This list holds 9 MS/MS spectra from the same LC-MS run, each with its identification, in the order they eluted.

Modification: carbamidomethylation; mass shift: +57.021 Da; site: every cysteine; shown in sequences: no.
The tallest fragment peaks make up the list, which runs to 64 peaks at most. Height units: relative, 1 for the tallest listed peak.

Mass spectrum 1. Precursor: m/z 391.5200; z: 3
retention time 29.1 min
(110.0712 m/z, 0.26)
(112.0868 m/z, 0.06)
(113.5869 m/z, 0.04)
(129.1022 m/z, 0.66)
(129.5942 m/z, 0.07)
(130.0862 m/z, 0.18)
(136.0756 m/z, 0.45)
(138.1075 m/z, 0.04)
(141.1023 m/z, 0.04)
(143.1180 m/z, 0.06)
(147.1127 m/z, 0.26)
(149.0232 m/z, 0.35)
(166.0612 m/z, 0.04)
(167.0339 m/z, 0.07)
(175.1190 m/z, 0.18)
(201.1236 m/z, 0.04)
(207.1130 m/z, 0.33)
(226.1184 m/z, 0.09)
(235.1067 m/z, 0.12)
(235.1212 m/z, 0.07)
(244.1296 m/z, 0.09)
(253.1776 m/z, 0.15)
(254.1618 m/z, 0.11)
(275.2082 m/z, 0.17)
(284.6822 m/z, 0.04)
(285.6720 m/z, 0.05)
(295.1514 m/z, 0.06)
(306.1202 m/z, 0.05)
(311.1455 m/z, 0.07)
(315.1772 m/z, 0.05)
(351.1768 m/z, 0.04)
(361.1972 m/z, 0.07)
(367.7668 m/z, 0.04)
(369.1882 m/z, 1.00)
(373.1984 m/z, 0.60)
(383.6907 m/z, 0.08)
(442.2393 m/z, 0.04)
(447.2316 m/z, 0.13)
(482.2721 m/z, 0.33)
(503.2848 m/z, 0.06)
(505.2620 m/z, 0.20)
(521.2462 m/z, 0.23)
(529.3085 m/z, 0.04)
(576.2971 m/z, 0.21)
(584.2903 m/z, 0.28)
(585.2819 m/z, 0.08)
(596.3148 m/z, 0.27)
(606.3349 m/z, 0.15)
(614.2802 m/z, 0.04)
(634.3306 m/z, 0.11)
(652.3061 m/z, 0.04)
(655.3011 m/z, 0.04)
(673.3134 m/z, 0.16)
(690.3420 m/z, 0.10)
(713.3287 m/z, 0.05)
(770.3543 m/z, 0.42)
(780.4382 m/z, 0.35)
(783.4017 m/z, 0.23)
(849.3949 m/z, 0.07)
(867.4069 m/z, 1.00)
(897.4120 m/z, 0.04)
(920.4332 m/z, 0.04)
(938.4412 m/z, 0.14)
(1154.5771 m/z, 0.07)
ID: AYAPGQ(+0.98)HGQSR
Probability: 99%
Modifications: deamidation on Q6
Order taken from the database: A1-Y2, G8-S10
Peak identities: 110.0712: imm H; 112.0868: imm R-NH3; 136.0756: imm Y; 175.1190: y1; 207.1130: a2; 226.1184: int APG; 235.1067: b2; 447.2316: y4; 584.2903: y5; 713.3287: y6; 770.3543: y7; 849.3949: y8-H2O; 867.4069: y8; 920.4332: y9-H2O; 938.4412: y9

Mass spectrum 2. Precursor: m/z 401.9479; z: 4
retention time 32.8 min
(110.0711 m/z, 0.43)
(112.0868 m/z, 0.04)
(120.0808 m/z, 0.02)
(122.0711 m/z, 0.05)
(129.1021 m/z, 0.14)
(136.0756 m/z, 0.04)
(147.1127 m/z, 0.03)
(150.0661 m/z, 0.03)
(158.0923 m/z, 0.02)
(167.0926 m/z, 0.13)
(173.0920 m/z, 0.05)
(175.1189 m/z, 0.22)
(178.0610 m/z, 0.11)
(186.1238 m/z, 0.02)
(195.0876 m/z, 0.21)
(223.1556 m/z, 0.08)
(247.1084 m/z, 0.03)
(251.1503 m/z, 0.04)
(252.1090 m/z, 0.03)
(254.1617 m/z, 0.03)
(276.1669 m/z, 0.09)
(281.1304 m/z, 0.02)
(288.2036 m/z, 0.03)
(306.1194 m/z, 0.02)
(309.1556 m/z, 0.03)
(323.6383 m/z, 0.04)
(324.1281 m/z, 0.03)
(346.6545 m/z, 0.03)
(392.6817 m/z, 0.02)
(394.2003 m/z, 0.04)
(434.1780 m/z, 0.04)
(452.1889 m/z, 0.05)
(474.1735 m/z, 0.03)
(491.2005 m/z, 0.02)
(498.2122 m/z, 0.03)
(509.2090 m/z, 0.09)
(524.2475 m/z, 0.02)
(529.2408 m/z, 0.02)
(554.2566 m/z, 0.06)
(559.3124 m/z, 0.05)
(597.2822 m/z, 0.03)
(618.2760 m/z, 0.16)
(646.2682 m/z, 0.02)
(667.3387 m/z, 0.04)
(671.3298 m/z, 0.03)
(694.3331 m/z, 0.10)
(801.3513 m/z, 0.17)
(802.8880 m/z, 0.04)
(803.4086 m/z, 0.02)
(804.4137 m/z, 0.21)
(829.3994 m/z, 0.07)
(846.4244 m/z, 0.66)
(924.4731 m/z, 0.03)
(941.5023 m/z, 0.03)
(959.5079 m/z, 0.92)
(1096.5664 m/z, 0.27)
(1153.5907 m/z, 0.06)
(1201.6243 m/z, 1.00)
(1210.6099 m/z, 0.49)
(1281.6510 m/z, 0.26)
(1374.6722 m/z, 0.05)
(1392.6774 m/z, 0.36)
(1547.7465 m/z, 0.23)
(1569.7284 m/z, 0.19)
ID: GHEAGGHLGTERPMR
Probability: 99%
Modifications: none
Order taken from the database: G9-E11, R12-M14
Peak identities: 110.0711: imm H; 112.0868: imm R-NH3; 158.0923: y1-NH3; 167.0926: a2; 175.1189: y1; 195.0876: b2; 223.1556: int HL-CO; 251.1503: int HL; 252.1090: int GGH; 254.1617: int RP; 306.1194: b3-H2O; 323.6383: b7++; 324.1281: b3; 434.1780: b5-H2O; 452.1889: b5; 491.2005: b6-H2O; 509.2090: b6; 559.3124: y4; 618.2760: a7; 646.2682: b7; 671.3298: y5-NH3; 802.8880: parent++; 829.3994: y7-NH3; 846.4244: y7; 941.5023: y8-H2O; 959.5079: y8; 1096.5664: y9; 1153.5907: y10; 1210.6099: y11; 1281.6510: y12; 1392.6774: y13-H2O; 1547.7465: y14

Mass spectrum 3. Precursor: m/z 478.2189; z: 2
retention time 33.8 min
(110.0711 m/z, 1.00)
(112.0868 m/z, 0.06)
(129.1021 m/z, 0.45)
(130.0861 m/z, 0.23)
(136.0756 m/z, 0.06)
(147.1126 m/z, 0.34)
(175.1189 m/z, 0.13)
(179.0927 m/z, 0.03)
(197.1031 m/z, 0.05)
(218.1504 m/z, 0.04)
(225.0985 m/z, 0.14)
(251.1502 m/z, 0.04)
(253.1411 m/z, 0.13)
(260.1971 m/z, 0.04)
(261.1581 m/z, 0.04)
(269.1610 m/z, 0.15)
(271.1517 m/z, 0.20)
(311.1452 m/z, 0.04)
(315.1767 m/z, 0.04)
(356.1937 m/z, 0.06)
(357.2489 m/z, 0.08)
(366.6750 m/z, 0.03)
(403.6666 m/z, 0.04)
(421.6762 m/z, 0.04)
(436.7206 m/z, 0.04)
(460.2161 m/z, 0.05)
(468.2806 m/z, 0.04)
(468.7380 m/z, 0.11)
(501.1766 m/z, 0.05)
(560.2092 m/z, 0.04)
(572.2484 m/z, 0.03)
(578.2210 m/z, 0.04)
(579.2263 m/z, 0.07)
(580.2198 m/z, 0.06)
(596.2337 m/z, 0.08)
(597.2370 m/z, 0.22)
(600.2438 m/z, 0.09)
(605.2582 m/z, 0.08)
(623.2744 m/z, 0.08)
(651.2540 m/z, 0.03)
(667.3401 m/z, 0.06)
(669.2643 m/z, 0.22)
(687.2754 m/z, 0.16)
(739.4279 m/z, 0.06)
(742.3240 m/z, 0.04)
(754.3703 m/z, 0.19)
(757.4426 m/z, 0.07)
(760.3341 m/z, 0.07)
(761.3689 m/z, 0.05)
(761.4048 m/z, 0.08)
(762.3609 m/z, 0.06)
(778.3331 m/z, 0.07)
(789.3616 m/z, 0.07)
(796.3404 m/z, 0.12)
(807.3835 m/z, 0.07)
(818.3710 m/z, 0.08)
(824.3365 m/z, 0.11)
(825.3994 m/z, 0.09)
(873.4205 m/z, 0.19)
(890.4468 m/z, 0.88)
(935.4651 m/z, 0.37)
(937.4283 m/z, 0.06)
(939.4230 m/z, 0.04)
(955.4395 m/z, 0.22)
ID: HSM(+15.99)EVSHL
Probability: 99%
Modifications: oxidation on M3
Order taken from the database: M3-E4
Peak identities: 110.0711: imm H; 197.1031: a2; 225.0985: b2; 251.1502: y2-H2O; 269.1610: y2; 356.1937: y3; 403.6666: b7-H2O++; 501.1766: b4; 572.2484: a5; 600.2438: b5; 623.2744: b6-CH4SO; 667.3401: y6-CH4SO; 669.2643: b6-H2O; 687.2754: b6; 754.3703: y7-CH4SO; 760.3341: b7-CH4SO; 796.3404: a7; 818.3710: y7; 824.3365: b7

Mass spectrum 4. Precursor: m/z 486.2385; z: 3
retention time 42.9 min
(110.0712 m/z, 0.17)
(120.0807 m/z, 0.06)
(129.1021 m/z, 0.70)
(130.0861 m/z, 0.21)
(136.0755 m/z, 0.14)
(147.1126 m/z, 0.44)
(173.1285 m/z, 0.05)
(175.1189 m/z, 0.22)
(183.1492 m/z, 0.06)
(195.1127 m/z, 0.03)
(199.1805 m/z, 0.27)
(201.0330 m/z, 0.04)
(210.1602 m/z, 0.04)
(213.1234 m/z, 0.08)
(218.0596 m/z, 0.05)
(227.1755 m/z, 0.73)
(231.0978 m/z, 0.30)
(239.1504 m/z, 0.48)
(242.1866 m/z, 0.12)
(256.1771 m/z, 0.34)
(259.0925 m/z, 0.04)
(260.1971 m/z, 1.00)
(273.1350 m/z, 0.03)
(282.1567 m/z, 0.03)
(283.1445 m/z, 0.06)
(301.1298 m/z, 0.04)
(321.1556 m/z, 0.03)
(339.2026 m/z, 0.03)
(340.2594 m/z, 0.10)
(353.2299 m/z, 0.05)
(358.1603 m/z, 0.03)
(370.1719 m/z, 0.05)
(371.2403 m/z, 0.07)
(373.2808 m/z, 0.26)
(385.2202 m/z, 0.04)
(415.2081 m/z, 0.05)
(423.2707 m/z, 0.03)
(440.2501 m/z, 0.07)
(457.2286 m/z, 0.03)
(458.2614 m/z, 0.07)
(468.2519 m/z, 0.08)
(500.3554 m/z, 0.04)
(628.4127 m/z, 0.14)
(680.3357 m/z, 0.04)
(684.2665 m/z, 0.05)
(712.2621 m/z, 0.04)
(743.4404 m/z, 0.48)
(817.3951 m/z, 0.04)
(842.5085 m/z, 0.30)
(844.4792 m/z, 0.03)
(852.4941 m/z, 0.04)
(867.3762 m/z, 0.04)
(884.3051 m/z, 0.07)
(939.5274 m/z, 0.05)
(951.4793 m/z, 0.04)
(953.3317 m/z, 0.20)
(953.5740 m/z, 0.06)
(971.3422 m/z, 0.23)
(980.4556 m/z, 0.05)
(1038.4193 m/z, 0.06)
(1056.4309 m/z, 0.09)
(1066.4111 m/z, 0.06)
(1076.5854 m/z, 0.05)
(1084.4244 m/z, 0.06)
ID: GCYHGHGDSLLIK
Probability: 99%
Modifications: only the fixed ones
Order taken from the database: G1-C2, G5-H6, G7-D8
Peak identities: 110.0712: imm H; 129.1021: y1-H2O; 130.0861: y1-NH3; 136.0755: imm Y; 147.1126: y1; 218.0596: b2; 242.1866: y2-H2O; 260.1971: y2; 340.2594: int LLI; 373.2808: y3; 684.2665: a6; 712.2621: b6; 884.3051: b8; 939.5274: y9; 953.3317: b9-H2O; 971.3422: b9; 1056.4309: a10; 1066.4111: b10-H2O; 1076.5854: y10; 1084.4244: b10

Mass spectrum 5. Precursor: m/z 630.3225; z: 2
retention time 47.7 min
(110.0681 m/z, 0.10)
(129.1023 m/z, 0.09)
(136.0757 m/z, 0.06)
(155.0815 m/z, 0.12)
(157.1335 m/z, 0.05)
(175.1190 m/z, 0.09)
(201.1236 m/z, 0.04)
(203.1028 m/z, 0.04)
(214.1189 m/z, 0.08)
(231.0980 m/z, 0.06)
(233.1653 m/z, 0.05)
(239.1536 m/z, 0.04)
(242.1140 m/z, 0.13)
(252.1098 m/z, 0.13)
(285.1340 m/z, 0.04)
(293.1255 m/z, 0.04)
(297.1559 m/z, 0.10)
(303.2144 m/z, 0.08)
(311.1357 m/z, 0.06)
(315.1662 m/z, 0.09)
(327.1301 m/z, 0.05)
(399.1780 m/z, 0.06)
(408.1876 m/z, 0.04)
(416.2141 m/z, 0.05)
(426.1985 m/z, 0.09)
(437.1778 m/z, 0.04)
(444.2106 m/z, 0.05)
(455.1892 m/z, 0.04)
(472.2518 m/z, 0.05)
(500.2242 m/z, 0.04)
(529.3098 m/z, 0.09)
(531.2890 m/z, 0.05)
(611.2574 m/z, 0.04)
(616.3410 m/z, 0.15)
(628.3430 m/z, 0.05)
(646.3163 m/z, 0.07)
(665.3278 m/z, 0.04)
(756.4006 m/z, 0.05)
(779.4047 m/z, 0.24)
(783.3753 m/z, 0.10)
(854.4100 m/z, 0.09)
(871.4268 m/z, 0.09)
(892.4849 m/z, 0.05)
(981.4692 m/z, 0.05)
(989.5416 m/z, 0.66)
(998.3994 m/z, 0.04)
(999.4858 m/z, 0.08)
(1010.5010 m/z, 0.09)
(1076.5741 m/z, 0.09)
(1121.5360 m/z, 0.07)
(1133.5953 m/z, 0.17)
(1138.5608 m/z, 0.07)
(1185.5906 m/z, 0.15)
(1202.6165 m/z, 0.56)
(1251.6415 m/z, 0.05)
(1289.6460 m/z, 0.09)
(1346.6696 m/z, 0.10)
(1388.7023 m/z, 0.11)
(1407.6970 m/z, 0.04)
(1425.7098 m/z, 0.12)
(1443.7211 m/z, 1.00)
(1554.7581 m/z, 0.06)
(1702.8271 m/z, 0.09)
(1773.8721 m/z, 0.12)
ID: FLQDQGVAPER
Probability: 90%
Modifications: none
Order taken from the database: F1-L2, G6-V7, A8-E10
Peak identities: 175.1190: y1; 233.1653: a2; 472.2518: y4; 628.3430: y6; 756.4006: y7; 871.4268: y8; 981.4692: y9-H2O; 999.4858: y9

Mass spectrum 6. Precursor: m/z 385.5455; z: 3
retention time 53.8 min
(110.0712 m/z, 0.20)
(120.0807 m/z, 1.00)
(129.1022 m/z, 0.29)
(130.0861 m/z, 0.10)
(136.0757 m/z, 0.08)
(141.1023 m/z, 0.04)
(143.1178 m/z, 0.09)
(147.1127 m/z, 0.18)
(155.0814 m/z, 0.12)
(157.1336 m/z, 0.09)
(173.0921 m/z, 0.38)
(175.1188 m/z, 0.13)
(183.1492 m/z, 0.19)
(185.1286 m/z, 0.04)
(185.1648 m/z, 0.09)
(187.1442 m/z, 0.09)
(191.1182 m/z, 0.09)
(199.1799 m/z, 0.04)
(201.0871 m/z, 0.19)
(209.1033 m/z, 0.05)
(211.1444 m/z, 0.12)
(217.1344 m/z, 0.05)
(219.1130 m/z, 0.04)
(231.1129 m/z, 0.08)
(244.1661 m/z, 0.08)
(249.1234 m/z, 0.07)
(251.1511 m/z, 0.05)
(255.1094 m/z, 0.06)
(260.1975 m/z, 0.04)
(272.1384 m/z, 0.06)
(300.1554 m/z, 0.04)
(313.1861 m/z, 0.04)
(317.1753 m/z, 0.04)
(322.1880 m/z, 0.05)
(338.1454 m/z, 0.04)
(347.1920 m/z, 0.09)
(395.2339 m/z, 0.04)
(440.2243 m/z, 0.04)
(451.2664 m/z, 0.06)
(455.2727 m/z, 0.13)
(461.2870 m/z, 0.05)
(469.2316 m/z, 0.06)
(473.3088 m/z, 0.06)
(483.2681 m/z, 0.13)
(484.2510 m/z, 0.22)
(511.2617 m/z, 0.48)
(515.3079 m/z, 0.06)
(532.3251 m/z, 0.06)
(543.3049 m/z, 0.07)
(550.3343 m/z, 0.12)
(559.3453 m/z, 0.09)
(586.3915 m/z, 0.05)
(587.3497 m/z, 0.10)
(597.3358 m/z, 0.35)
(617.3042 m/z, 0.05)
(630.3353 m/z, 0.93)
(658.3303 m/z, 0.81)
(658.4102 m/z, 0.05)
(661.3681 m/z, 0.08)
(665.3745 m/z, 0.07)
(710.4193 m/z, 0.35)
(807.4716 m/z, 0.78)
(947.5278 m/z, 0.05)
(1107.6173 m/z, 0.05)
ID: AEFPLIHAEK
Probability: 99%
Modifications: none
Order taken from the database: A1-E2, A8-E9
Peak identities: 110.0712: imm H; 120.0807: imm F; 129.1022: y1-H2O; 130.0861: y1-NH3; 147.1127: y1; 173.0921: a2; 201.0871: b2; 322.1880: int IHA; 338.1454: int HAE; 347.1920: y3; 395.2339: y7-H2O++; 461.2870: int PLIH; 484.2510: y4; 532.3251: int PLIHA; 597.3358: y5; 661.3681: int PLIHAE; 710.4193: y6; 807.4716: y7

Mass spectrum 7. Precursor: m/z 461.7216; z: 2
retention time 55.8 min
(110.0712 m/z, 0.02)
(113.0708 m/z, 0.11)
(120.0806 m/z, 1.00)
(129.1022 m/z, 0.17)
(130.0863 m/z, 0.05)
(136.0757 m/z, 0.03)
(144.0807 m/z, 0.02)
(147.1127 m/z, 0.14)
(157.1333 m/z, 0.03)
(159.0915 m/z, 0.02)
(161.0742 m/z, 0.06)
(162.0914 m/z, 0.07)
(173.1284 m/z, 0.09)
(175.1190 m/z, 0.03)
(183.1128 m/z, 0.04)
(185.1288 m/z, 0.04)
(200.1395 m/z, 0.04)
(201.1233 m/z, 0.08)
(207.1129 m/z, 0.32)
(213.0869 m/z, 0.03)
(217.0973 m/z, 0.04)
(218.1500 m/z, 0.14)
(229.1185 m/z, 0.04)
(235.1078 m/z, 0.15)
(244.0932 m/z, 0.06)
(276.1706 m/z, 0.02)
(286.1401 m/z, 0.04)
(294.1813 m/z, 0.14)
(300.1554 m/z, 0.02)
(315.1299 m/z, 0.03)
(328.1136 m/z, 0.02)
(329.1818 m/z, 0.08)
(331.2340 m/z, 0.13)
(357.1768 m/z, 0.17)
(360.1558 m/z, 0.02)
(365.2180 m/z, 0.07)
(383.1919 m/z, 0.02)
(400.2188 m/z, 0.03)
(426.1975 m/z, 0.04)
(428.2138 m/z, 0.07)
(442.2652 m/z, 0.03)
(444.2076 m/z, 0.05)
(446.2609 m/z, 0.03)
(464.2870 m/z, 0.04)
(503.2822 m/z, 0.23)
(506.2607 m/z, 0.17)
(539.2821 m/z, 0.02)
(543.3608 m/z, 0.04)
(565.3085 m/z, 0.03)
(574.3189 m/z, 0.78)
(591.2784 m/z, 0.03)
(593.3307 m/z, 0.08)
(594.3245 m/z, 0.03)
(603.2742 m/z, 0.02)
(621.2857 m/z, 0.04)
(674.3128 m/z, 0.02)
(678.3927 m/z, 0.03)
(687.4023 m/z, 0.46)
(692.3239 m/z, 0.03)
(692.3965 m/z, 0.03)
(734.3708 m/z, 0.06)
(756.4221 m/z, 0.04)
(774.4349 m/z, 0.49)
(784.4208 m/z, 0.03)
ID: GMLDPDFK
Probability: 90%
Modifications: none
Order taken from the database: G1-M2, P5-D6
Peak identities: 120.0806: imm F; 129.1022: y1-H2O; 130.0863: y1-NH3; 147.1127: y1; 161.0742: a2; 276.1706: y2-H2O; 294.1813: y2; 328.1136: int DPD; 360.1558: int MLD; 506.2607: y4; 603.2742: y5-H2O; 621.2857: y5; 734.3708: y6

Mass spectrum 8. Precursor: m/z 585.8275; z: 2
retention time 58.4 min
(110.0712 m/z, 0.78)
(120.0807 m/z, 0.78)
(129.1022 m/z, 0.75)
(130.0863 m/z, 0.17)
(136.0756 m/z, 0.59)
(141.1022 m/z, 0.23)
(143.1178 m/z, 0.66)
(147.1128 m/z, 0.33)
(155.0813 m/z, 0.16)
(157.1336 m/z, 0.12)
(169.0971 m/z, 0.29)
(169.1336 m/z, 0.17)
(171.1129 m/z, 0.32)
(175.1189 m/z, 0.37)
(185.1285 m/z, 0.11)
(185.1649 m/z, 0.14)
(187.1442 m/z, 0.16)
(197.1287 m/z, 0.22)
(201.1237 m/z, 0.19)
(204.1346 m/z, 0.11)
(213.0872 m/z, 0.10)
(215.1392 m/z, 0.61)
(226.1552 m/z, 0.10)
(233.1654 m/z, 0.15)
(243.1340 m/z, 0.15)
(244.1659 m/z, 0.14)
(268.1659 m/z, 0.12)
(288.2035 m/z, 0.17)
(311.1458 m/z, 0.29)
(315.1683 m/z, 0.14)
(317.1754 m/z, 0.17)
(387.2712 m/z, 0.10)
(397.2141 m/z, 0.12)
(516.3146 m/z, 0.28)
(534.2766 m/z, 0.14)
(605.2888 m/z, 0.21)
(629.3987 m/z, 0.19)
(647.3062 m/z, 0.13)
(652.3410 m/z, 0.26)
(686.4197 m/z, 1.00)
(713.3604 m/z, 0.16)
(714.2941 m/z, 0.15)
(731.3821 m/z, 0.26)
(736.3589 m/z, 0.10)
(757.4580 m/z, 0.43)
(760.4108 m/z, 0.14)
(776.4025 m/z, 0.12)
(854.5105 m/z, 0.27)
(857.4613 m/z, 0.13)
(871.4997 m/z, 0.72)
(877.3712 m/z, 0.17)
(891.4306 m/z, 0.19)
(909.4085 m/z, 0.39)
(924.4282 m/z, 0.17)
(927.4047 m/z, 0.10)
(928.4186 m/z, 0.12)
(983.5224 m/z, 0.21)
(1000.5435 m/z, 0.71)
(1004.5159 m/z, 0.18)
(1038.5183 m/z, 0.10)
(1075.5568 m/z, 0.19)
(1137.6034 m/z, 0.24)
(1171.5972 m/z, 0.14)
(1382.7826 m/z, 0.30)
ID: GLENAGIEVLR
Probability: 99%
Modifications: none
Order taken from the database: G1-L2
Peak identities: 143.1178: a2; 171.1129: b2; 175.1189: y1; 288.2035: y2; 387.2712: y3; 516.3146: y4; 629.3987: y5; 686.4197: y6; 757.4580: y7; 871.4997: y8; 983.5224: y9-NH3; 1000.5435: y9

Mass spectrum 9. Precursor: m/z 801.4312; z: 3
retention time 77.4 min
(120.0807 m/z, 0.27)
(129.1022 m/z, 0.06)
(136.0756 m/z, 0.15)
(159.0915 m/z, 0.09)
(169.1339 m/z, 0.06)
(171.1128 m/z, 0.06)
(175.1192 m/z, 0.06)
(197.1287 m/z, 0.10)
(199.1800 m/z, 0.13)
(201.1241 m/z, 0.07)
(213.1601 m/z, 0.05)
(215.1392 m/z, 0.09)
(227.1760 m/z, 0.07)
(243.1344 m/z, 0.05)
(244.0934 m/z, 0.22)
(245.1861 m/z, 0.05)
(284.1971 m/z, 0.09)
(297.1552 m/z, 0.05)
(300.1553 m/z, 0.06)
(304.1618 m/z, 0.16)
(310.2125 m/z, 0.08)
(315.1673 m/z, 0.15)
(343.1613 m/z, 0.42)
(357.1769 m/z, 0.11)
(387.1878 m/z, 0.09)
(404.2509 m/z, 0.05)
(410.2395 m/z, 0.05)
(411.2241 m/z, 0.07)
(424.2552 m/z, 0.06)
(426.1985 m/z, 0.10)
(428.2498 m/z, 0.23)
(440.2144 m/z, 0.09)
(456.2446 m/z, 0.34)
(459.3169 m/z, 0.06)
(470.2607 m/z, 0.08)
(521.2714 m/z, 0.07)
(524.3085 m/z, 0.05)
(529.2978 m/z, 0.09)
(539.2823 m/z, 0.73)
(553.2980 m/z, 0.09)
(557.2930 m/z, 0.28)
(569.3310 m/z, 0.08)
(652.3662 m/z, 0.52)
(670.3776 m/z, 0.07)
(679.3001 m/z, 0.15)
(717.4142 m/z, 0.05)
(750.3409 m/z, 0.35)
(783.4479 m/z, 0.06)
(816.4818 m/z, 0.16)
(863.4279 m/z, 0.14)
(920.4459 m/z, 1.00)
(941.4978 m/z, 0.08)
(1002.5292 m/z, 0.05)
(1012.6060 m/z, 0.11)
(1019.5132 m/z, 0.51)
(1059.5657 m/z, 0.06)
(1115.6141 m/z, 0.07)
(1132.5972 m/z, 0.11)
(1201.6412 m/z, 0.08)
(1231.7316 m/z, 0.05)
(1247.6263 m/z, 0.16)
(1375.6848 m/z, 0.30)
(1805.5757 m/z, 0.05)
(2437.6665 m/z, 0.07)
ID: EIGQVITAELFAAGDAVDVVGISK
Probability: 90%
Modifications: none
Order taken from the database: E1-I2, Q4-E9, L10-F11, G14-A16, D18-V20, G21-K24
Peak identities: 120.0807: imm F; 129.1022: y1-H2O; 215.1392: a2; 243.1344: b2; 300.1553: b3; 404.2509: y4; 557.2930: y12-NH3++; 717.4142: y7; 816.4818: y8; 941.4978: b9; 1059.5657: y11; 1201.6412: b11

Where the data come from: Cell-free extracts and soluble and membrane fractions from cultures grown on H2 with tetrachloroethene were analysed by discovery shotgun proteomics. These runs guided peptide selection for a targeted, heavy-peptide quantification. Enzyme used for proteolysis: trypsin. Note that the instrument was Orbitrap Exploris 480.